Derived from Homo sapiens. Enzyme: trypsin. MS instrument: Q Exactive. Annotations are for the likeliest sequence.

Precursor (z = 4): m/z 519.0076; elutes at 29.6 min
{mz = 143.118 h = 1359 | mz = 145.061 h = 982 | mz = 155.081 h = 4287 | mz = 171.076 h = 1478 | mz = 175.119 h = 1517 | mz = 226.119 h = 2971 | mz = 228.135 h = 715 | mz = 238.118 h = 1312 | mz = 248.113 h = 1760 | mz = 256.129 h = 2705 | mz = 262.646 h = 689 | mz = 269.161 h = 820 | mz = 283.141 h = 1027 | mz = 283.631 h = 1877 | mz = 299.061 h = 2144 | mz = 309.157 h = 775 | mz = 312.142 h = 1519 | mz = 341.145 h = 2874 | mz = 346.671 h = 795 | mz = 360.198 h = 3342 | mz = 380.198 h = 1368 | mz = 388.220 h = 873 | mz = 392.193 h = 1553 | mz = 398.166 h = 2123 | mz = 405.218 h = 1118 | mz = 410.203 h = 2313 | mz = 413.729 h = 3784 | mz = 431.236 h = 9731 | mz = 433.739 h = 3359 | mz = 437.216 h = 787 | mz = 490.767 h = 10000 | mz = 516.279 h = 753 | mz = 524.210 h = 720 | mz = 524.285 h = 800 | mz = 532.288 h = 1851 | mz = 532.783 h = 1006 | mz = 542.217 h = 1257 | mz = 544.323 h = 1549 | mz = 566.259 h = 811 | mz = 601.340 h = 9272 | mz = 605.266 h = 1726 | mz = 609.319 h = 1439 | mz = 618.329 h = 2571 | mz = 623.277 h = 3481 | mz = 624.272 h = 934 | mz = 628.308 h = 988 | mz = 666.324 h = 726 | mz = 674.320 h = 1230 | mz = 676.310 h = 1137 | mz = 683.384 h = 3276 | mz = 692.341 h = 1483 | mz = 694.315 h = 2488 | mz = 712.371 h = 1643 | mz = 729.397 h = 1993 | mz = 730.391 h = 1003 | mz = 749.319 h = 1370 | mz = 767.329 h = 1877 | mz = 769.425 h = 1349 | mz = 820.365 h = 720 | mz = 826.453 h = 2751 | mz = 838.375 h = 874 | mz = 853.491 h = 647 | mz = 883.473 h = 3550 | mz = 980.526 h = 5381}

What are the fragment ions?
b(2) = 145.06; PG internal = 155.08; y(1) = 175.12; PQ internal = 226.12; PGT-H2O internal = 238.12; PGT internal = 256.13; GPQ internal = 283.14; PGAD internal = 341.15; y(3) = 360.20; PGADG internal = 398.17; y(8)-NH3^2 = 405.22; PGTPG internal = 410.20; y(8)^2 = 413.73; y(4) = 431.24; PGPQG internal = 437.22; y(10)^2 = 490.77; b(7)-H2O = 524.21; PQGIAG internal = 524.29; y(11)-H2O^2 = 532.29; y(11)-NH3^2 = 532.78; b(7) = 542.22; y(5) = 544.32; y(6) = 601.34; y(13)-H2O^2 = 609.32; y(13)^2 = 618.33; y(7)-NH3 = 712.37; y(7) = 729.40; b(10)-H2O = 749.32; b(10) = 767.33; b(11)-H2O = 820.37; y(8) = 826.45; b(11) = 838.38; y(9) = 883.47; y(10) = 980.53

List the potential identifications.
{"GSPGADGPAGAPGTPGPQGIAGQR": "99%"}

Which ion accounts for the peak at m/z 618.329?
The ion y(13)^2 gives the peak at m/z 618.329; it corresponds to the last 13 residues (PGTPGPQGIAGQR), charge 2+.